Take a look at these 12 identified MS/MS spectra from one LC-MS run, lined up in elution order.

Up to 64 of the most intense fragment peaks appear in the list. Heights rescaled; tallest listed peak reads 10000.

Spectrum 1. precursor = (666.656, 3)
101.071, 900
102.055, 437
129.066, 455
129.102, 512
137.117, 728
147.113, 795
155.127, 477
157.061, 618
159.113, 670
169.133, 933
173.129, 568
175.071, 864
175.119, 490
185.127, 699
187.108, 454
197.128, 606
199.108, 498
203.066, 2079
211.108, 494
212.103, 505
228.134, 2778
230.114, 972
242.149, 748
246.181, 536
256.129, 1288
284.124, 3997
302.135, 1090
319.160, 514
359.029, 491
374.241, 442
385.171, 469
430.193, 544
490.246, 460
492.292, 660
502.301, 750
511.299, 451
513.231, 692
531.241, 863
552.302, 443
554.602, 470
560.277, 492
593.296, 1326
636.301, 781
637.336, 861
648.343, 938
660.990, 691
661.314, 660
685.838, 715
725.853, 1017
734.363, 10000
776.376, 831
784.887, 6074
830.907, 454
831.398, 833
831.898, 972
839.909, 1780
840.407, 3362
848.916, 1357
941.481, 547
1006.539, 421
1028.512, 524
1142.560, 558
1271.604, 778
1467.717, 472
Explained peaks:
y1+ +K: 147.113
y2+ +V: 246.181
y3+ +Q: 374.241
y4+ +H: 511.299
y8+: 941.481
y9+ +S: 1028.512
y10+ +N: 1142.560
y11+ +E: 1271.604
y11++: 636.301
y12++ +V: 685.838
y13+ +P: 1467.717
y13++: 734.363
y14++ +T: 784.887
y15++ +Q: 848.916
b2+ +N(deam)S: 203.066
b3+ +V: 302.135
b4+ +Q: 430.193
b5+ +T: 531.241
y1-H2O+: 129.102
y13-NH3++: 725.853
y14-NH3++: 776.376
y15-H2O++: 839.909
y15-NH3++: 840.407
b3-H2O+: 284.124
b5-H2O+: 513.231
a2+: 175.071
int. SV-CO: 159.113
int. PV-CO: 169.133
int. SV: 187.108
int. PV: 197.128
int. TP: 199.108
int. QT-H2O: 212.103
int. VQ: 228.134
int. QT: 230.114
immonium Q: 101.071
immonium E: 102.055
Proposed peptide: N(deam)SVQTPVENSTNSQHQVK
Match confidence: 99%
Measured neutral mass: 1996.946 Da

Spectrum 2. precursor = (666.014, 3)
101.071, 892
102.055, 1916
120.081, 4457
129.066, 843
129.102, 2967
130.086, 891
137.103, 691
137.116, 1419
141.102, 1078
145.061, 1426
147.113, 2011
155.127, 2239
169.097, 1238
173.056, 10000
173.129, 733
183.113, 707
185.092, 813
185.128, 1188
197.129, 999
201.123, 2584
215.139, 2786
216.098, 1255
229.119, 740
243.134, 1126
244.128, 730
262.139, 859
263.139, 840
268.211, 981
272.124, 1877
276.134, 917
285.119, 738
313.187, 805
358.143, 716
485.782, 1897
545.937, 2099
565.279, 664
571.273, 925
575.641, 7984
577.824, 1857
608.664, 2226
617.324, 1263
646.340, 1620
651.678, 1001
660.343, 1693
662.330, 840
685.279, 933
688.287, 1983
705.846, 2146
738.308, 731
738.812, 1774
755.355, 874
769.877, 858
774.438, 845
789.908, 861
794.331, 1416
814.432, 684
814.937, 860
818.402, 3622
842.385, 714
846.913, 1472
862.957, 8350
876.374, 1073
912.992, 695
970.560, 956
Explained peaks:
y1+ +K: 147.113
y6+: 646.340
y7+ +K: 774.438
y9+ +PV: 970.560
y9++: 485.782
y11++ +PS: 577.824
y15++: 814.432
y16++ +P: 862.957
y16+++: 575.641
y17+++ +V: 608.664
b1+ +(carb)-E: 173.056
b2+ +V: 272.124
b7+: 842.385
y1-H2O+: 129.102
y1-NH3+: 130.086
a1+: 145.061
a2+: 244.128
precursor-NH3+++: 660.343
int. PSK: 313.187
int. PSKEE: 571.273
immonium E: 102.055
y15++ M+1: 814.937
Proposed peptide: (carb)-EVPSKEEPSPVKAEVAEK
Match confidence: 90%
Measured neutral mass: 1995.020 Da

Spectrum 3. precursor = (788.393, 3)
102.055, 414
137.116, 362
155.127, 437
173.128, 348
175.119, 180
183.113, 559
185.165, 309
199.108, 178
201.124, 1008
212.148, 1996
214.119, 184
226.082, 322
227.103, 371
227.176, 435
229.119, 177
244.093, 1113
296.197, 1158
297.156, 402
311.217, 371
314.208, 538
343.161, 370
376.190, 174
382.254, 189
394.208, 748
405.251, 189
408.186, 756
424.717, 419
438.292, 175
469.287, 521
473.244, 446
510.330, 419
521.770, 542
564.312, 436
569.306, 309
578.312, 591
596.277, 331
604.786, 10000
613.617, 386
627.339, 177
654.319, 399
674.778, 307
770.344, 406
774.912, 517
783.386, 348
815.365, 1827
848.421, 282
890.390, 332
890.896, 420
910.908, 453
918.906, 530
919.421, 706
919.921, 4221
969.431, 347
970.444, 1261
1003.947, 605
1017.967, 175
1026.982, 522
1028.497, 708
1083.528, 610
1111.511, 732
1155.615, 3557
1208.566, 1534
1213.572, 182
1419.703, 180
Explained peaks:
y1+ +R: 175.119
y9+: 815.365
y9++: 408.186
y12+ +PAQ: 1111.511
y13+ +P: 1208.566
y13++: 604.786
b8+: 654.319
b9++ +P: 376.190
b10+ +P: 848.421
b10++: 424.717
b11++ +P: 473.244
b12++ +P: 521.770
b13+ +L: 1155.615
b13++: 578.312
b17++: 774.912
y13-NH3++: 596.277
b13-H2O++: 569.306
int. GEG-H2O: 226.082
int. GEG: 244.093
int. PAQ: 297.156
int. PPAQ: 394.208
int. PPPL: 405.251
immonium E: 102.055
Proposed peptide: GPKGEGAGPPPPLPPAQPGAEGGGDR
Match confidence: 90%
Measured neutral mass: 2362.157 Da

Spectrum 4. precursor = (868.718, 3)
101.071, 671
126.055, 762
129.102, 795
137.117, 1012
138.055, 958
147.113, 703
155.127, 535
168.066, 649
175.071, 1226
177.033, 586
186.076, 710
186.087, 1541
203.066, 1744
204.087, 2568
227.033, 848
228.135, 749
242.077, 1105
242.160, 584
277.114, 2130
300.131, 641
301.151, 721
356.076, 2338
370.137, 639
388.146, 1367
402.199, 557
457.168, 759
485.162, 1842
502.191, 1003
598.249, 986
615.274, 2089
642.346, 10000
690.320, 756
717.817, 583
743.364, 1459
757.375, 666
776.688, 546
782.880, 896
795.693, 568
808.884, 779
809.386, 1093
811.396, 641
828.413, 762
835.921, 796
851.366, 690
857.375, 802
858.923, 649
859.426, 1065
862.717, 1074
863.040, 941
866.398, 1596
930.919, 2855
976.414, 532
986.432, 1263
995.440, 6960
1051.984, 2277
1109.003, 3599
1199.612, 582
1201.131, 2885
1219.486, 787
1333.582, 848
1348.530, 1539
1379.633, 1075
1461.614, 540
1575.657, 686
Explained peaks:
y1+ +K: 147.113
y6+: 642.346
y7+ +D: 757.375
y8+ +A: 828.413
y14++: 743.364
y15++ +M: 808.884
y16++ +D: 866.398
y17++ +E: 930.919
y18++ +E: 995.440
y19++ +L: 1051.984
y20++ +N: 1109.003
b2+ +N(deam)S: 203.066
b4+ +GQ: 388.146
b5+ +N: 502.191
b6+ +L: 615.274
y1-H2O+: 129.102
y18-H2O++: 986.432
b3-H2O+: 242.077
b4-H2O+: 370.137
b5-NH3+: 485.162
b6-NH3+: 598.249
a2+: 175.071
precursor-H2O+++: 862.717
precursor-NH3+++: 863.040
int. GQ: 186.087
int. NL: 228.135
int. GQN: 300.131
immonium Q: 101.071
y15++ M+1: 809.386
Proposed peptide: N(deam)SGQNLEEDMGQSEQKADPPATEK
Match confidence: 99%
Measured neutral mass: 2603.132 Da

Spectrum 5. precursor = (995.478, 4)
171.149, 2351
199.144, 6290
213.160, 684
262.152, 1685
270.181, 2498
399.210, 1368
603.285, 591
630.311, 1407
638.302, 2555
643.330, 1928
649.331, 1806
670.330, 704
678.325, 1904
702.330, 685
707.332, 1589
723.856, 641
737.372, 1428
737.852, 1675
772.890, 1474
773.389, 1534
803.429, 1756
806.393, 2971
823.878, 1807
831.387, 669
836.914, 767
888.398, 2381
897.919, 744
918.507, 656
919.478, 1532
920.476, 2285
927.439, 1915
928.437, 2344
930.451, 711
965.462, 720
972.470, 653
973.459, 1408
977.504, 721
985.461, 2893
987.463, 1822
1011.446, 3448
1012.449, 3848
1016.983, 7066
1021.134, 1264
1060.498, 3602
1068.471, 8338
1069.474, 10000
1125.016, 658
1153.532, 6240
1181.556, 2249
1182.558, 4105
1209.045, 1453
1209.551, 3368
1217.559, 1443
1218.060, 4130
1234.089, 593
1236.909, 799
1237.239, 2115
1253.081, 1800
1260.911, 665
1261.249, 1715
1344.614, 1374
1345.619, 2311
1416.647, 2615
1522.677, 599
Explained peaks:
y5+: 630.311
y8+ +PEA: 927.439
y19++: 1016.983
y19+++: 678.325
y20++ +S: 1060.498
y20+++: 707.332
y21++ +E: 1125.016
y22++ +G: 1153.532
y23++ +Q: 1217.559
y24++ +A: 1253.081
y35+++: 1236.909
b2+ +VV: 199.144
b3+ +A: 270.181
b9+: 918.507
b14++: 737.372
b15++ +A: 772.890
b16++ +Q: 836.914
b19++ +GES: 973.459
y15-H2O++: 831.387
y23-NH3++: 1209.045
b25-H2O++: 1234.089
a2+: 171.149
int. PVESHV: 649.331
b15++ M+1: 773.389
y8+ M+1: 928.437
y23-NH3++ M+1: 1209.551
y23++ M+1: 1218.060
y35+++ M+1: 1237.239
Proposed peptide: VVAPVESHVPESNQAQGESPAANEGTTVQHPEAPQEEK at M+1
Match confidence: 90%
Measured neutral mass: 3977.883 Da (M+1 peak)

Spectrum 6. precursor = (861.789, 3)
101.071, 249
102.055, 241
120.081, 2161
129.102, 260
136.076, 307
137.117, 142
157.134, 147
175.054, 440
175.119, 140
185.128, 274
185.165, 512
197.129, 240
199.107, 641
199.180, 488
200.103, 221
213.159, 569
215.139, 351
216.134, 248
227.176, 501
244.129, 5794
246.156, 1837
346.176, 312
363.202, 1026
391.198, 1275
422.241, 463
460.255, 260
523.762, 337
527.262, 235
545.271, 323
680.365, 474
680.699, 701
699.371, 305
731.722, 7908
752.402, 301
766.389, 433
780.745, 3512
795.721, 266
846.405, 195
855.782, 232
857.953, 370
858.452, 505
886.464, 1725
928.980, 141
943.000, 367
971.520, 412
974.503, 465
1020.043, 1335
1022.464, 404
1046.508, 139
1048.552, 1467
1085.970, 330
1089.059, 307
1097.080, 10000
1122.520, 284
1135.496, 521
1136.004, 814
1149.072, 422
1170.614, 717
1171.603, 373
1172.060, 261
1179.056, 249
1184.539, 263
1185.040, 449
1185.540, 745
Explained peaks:
y1+ +R: 175.119
y2+ +A: 246.156
y15++: 752.402
y17++ +PN: 857.953
y18++ +G: 886.464
y19++ +L: 943.000
y20++ +G: 971.520
y21++ +P: 1020.043
y22++ +G: 1048.552
y23++ +P: 1097.080
y24++ +F: 1170.614
y24+++: 780.745
b3+ +SGV: 244.129
b4+ +F: 391.198
b6+ +PG: 545.271
b6-H2O+: 527.262
a3+: 216.134
a4+: 363.202
precursor-H2O+++: 855.782
int. PGPGL: 422.241
immonium F: 120.081
y17++ M+1: 858.452
Proposed peptide: SGVFPGPGLGPNPRPSGLGPGPNLDAR
Match confidence: 90%
Measured neutral mass: 2582.345 Da

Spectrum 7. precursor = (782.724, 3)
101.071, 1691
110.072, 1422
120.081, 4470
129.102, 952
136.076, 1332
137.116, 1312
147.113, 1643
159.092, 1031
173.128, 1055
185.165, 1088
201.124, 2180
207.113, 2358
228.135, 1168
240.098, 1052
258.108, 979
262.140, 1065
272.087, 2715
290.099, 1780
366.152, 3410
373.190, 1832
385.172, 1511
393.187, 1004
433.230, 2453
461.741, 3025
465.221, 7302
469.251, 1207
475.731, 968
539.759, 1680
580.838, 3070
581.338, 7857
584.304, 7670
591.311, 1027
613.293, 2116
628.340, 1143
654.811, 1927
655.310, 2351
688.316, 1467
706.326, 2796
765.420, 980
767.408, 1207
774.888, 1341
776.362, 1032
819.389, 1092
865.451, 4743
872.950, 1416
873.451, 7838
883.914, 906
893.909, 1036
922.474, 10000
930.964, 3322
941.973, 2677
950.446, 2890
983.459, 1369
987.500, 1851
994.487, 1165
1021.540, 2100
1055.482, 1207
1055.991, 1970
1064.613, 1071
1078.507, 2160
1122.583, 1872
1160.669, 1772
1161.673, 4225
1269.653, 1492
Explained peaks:
y1+ +K: 147.113
y5+: 469.251
y7+ +GE: 655.310
y9+ +PL: 865.451
y9++: 433.230
y10+ +G: 922.474
y10++: 461.741
y11+ +V: 1021.540
y12+ +T: 1122.583
y13+ +F: 1269.653
y19++: 941.973
y1-H2O+: 129.102
b8-NH3++: 393.187
immonium Q: 101.071
immonium H: 110.072
immonium F: 120.081
Proposed peptide: (ac)-GQHVPGSPFQFTVGPLGEGGAHK
Match confidence: 90%
Measured neutral mass: 2345.150 Da

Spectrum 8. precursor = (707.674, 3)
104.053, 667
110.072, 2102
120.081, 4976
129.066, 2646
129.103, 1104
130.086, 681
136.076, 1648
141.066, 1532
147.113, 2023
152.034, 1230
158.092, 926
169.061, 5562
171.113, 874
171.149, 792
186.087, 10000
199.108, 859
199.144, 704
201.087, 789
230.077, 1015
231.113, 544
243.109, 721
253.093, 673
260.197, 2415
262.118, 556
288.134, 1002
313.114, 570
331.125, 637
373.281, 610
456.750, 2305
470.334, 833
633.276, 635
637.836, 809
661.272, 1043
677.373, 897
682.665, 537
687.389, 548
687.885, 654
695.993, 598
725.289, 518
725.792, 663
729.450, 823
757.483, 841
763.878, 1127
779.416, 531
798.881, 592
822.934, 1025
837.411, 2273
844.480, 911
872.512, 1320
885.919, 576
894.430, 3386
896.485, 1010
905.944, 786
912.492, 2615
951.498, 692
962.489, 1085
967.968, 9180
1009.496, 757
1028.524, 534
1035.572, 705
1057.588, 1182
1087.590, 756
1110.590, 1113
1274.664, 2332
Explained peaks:
y1+ +K: 147.113
y2+ +L: 260.197
y3+ +I: 373.281
y6+ +NEL: 729.450
y7+ +D: 844.480
y11+: 1274.664
y11++: 637.836
y13++ +DH: 763.878
y14++ +F: 837.411
y15++ +N: 894.430
y16++ +F: 967.968
b2+ +GQ: 186.087
y1-H2O+: 129.103
y1-NH3+: 130.086
y15-NH3++: 885.919
b2-NH3+: 169.061
a2+: 158.092
int. DN: 230.077
int. DH: 253.093
int. FN: 262.118
immonium H: 110.072
immonium F: 120.081
Proposed peptide: GQFNFDHPDAFDNELILK at M+1
Match confidence: 90%
Measured neutral mass: 2120.000 Da (M+1 peak)

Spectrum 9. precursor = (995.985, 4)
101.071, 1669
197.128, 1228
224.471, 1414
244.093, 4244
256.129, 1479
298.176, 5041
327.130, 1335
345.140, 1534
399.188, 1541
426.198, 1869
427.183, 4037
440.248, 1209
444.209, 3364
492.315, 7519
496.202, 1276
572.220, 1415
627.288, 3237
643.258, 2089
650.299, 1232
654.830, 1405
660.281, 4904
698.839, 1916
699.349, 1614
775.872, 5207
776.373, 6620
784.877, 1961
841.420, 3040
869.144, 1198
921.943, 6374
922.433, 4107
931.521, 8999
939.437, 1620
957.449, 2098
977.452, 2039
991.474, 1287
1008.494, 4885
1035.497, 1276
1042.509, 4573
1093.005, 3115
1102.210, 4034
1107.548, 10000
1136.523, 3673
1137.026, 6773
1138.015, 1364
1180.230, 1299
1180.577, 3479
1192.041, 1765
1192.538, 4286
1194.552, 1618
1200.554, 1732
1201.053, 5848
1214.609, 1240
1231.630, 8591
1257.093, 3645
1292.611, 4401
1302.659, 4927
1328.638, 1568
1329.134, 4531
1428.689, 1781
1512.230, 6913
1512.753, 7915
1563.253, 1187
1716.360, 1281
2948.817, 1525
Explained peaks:
y16++: 921.943
y18++ +VQ: 1035.497
y19++ +D: 1093.005
y20++ +S: 1136.523
y21++ +Q: 1200.554
y22++ +L: 1257.093
y23++ +A: 1292.611
y28++: 1512.230
y28+++: 1008.494
y31+++ +PVT: 1107.548
b2+ +QD: 244.093
b3+ +T: 345.140
b4+ +V: 444.209
b6+ +SE: 660.281
b9+ +PVT: 957.449
y17-NH3++: 977.452
y21-NH3++: 1192.041
b3-H2O+: 327.130
b4-H2O+: 426.198
b4-NH3+: 427.183
b6-NH3+: 643.258
b9-H2O+: 939.437
b12-H2O+: 1194.552
a1+: 101.071
precursor-NH3++++: 991.474
int. PAS: 256.129
int. PVT: 298.176
int. PASLA: 440.248
y20++ M+1: 1137.026
y21-NH3++ M+1: 1192.538
y21++ M+1: 1201.053
Proposed peptide: QDTVSEPVTPASLAALQSDVQPVGHDYVEEVRNDEGK at M+1
Match confidence: 90%
Measured neutral mass: 3979.911 Da (M+1 peak)

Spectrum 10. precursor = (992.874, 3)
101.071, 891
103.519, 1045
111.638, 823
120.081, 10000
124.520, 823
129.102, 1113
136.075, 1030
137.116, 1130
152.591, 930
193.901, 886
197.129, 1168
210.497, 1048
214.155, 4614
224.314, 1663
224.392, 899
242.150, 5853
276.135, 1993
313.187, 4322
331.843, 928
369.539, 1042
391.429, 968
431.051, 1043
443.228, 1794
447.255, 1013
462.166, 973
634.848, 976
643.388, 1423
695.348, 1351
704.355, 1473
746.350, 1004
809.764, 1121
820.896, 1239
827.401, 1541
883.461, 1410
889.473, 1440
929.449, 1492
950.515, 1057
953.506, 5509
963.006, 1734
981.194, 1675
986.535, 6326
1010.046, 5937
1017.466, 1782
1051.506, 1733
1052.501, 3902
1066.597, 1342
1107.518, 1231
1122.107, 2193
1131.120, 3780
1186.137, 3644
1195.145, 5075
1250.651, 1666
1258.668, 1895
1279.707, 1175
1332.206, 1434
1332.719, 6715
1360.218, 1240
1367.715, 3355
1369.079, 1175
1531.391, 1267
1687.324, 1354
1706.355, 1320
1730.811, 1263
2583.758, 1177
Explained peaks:
y5+: 643.388
y14++: 889.473
y15++ +Q: 953.506
y16++ +L: 1010.046
y17++ +L: 1066.597
y20++ +QQQ: 1258.668
y21++ +F: 1332.206
y22++ +A: 1367.715
b2+ +QL: 242.150
b3+ +A: 313.187
y18-NH3++: 1122.107
y19-NH3++: 1186.137
b4-NH3+: 443.228
b7-NH3+: 827.401
a1+: 101.071
a2+: 214.155
precursor-H2O+++: 986.535
int. FQ: 276.135
immonium F: 120.081
y21++ M+1: 1332.719
Proposed peptide: QLAFQQQLLQMQQLQQQHLLNLQR at M+1
Match confidence: 85%
Measured neutral mass: 2975.600 Da (M+1 peak)

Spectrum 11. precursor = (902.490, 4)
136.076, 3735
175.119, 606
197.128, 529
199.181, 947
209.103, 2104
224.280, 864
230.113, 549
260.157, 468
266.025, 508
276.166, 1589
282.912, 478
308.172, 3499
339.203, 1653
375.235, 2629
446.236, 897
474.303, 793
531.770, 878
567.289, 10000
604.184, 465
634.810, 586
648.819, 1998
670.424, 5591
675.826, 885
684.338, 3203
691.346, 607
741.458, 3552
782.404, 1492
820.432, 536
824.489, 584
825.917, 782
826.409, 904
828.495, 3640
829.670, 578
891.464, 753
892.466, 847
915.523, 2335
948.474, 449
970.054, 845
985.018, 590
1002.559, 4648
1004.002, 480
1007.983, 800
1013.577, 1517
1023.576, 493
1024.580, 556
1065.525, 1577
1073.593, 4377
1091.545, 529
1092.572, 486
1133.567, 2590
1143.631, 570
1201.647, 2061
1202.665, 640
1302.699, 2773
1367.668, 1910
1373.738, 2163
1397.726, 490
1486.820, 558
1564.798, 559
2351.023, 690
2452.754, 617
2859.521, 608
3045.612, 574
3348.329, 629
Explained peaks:
y1+ +R: 175.119
y2+ +T: 276.166
y3+ +V: 375.235
y4+ +V: 474.303
y6+ +PV: 670.424
y7+ +A: 741.458
y8+ +S: 828.495
y9+ +S: 915.523
y10+ +S: 1002.559
y11+ +A: 1073.593
y12+ +Q: 1201.647
y13+ +T: 1302.699
y14+ +A: 1373.738
y15+ +L: 1486.820
b2+ +HA: 209.103
b3+ +V: 308.172
b8+: 820.432
b9+ +A: 891.464
b9++: 446.236
b11++ +GN: 531.770
b12+ +A: 1133.567
b12++: 567.289
b13++ +Y: 648.819
b14+ +A: 1367.668
b14++: 684.338
b14-NH3++: 675.826
b16-H2O++: 782.404
b17-H2O++: 825.917
b17-NH3++: 826.409
int. VP: 197.128
int. TQ: 230.113
int. PLQ: 339.203
immonium Y: 136.076
b9+ M+1: 892.466
Proposed peptide: HAVPTNSLAGNAYALTSPLQLLATQASSSAPVVVTR at M+1
Match confidence: 90%
Measured neutral mass: 3605.931 Da (M+1 peak)

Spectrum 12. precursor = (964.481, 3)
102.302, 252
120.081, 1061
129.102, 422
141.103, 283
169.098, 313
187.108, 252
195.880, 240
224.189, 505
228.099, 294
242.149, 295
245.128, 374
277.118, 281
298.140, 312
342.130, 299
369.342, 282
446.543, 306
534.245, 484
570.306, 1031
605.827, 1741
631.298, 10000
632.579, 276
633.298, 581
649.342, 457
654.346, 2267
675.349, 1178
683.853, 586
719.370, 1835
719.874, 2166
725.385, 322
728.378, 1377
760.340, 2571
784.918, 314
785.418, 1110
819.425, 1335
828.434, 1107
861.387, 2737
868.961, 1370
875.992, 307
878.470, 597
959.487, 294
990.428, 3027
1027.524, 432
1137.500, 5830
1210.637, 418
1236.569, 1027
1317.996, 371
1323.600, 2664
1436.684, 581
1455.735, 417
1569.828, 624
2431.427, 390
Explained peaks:
y6+: 534.245
y7+ +P: 631.298
y8+ +E: 760.340
y9+ +T: 861.387
y10+ +E: 990.428
y11+ +F: 1137.500
y12+ +V: 1236.569
y13+ +S: 1323.600
y14+ +L: 1436.684
b6+: 654.346
b11++: 570.306
b12+ +A: 1210.637
b12++: 605.827
b13++ +S: 649.342
b15+ +SA: 1455.735
b15++: 728.378
b16++ +L: 784.918
b17++ +S: 828.434
b14-H2O++: 683.853
b15-H2O++: 719.370
b17-H2O++: 819.425
b18-H2O++: 868.961
int. PA-CO: 141.103
int. PA: 169.098
int. SV: 187.108
int. AGL: 242.149
int. PF: 245.128
int. FE: 277.118
int. PAE: 298.140
immonium F: 120.081
b15-H2O++ M+1: 719.874
Proposed peptide: KLDPAEPFAGLASSALSVFETEPGGGGMR
Match confidence: 90%
Measured neutral mass: 2890.421 Da

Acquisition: Derived from Homo sapiens. Conditions of this sample: material: cells; strain: 143B.TK- and its rho0 derivative (mixed); method: SILAC labelling, Q Exactive; silac mix: rho0 cells versus parental 143B.TK- cells. The proteins underwent trypsin digestion. The fragmentation method was HCD.